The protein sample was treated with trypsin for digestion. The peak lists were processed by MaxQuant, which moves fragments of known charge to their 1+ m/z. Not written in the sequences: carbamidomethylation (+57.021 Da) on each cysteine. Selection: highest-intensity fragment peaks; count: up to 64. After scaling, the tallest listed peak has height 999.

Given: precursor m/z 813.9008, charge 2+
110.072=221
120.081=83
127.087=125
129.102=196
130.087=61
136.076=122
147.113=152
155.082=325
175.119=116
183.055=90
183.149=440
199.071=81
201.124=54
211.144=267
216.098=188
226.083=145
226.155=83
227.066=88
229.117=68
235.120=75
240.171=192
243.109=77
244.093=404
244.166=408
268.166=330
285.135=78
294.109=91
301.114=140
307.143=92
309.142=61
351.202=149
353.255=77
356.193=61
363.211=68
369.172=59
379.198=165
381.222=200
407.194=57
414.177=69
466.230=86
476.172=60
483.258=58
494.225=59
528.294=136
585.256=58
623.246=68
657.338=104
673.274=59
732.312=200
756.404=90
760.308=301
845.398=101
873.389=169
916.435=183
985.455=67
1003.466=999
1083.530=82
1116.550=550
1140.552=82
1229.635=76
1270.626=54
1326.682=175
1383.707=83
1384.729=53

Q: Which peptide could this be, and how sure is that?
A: NEGPIISCVEFHPK
Certainty: confident
Not ruled out: none in contention

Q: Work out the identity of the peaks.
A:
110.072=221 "immonium H"
120.081=83 "immonium F"
127.087=125 "internal GP-CO"
129.102=196 "y1-H2O"
130.087=61 "y1-NH3"
136.076=122 "?"
147.113=152 "y1"
155.082=325 "internal GP"
175.119=116 "?"
183.055=90 "?"
183.149=440 "internal PI-CO"
199.071=81 "?"
201.124=54 "internal IS"
211.144=267 "internal PI"
216.098=188 "a2"
226.083=145 "b2-H2O"
226.155=83 "y2-H2O"
227.066=88 "b2-NH3"
229.117=68 "internal VE"
235.120=75 "internal HP"
240.171=192 "?"
243.109=77 "?"
244.093=404 "b2"
244.166=408 "y2"
268.166=330 "internal GPI"
285.135=78 "internal FH"
294.109=91 "?"
301.114=140 "b3"
307.143=92 "?"
309.142=61 "?"
351.202=149 "?"
353.255=77 "?"
356.193=61 "?"
363.211=68 "?"
369.172=59 "?"
379.198=165 "?"
381.222=200 "y3"
407.194=57 "?"
414.177=69 "internal EFH"
466.230=86 "?"
476.172=60 "?"
483.258=58 "?"
494.225=59 "b5-NH3"
528.294=136 "y4"
585.256=58 "?"
623.246=68 "?"
657.338=104 "y5"
673.274=59 "?"
732.312=200 "?"
756.404=90 "y6"
760.308=301 "?"
845.398=101 "?"
873.389=169 "?"
916.435=183 "y7"
985.455=67 "y8-H2O"
1003.466=999 "y8"
1083.530=82 "?"
1116.550=550 "y9"
1140.552=82 "?"
1229.635=76 "y10"
1270.626=54 "?"
1326.682=175 "y11"
1383.707=83 "y12"
1384.729=53 "?"